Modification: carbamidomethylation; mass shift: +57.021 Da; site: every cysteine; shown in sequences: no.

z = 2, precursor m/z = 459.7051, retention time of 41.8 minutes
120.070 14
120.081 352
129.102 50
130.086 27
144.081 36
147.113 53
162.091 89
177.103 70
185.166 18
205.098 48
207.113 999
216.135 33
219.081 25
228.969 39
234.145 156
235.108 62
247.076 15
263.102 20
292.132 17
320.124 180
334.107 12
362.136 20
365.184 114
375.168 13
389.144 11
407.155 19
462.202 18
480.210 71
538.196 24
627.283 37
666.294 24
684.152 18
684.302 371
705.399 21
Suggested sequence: SFGFDMSK
Reliability: 99%
PTMs: none | Explained intensity: 89% | Backbone bonds with an ion: 6 of 7 | Residues whose order the peaks leave open: S1-F2
Fragment annotation: {"imm(F)": 120.08, "y_1-H2O": 129.10, "y_1-NH3": 130.09, "y_1": 147.11, "FG-CO internal": 177.10, "FG internal": 205.10, "a_2": 207.11, "y_2-H2O": 216.14, "MS internal": 219.08, "y_2": 234.15, "b_2": 235.11, "DM internal": 247.08, "FD internal": 263.10, "b_3": 292.13, "GFD internal": 320.12, "DMS internal": 334.11, "y_3": 365.18, "y_4-H2O": 462.20, "y_4": 480.21, "y_5": 627.28, "y_6-H2O": 666.29, "y_6": 684.30}

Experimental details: Sample conditions: organism: Metallosphaera javensis; material: whole cells; treatment: none (host monoculture). Digestion was done with trypsin. MS/MS on Orbitrap Exploris 480, fragmentation by HCD.